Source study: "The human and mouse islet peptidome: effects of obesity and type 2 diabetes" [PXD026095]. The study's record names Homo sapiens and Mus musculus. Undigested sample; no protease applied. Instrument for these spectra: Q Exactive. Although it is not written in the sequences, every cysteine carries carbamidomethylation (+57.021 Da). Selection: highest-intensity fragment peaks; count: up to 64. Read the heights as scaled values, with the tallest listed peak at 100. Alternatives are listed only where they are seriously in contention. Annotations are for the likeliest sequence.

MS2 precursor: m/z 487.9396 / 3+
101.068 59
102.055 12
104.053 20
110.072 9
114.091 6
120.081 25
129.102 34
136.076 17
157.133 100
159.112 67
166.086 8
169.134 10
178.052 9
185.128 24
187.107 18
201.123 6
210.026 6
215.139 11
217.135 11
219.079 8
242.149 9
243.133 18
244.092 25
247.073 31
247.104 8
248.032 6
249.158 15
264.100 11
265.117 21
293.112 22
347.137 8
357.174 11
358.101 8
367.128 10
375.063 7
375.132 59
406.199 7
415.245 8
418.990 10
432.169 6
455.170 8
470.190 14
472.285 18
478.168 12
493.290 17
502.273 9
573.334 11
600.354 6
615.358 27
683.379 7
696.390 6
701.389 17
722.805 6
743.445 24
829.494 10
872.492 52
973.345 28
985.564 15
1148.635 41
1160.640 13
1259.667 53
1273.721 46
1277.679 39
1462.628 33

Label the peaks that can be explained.
m/z 102.06: imm(E)
m/z 136.08: imm(Y)
m/z 157.13: a2
m/z 185.13: b2
m/z 406.20: internal LEY
m/z 493.29: y8++
m/z 502.27: y4
m/z 615.36: y5
m/z 743.45: y6
m/z 872.49: y7
m/z 985.56: y8
m/z 1148.64: y9
m/z 1259.67: y10-H2O
m/z 1277.68: y10

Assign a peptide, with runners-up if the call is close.
ALEYIEKLRQQA (confident)

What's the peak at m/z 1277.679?
The peak at m/z 1277.679 belongs to y10, i.e. the last 10 residues (EYIEKLRQQA), charge 1+.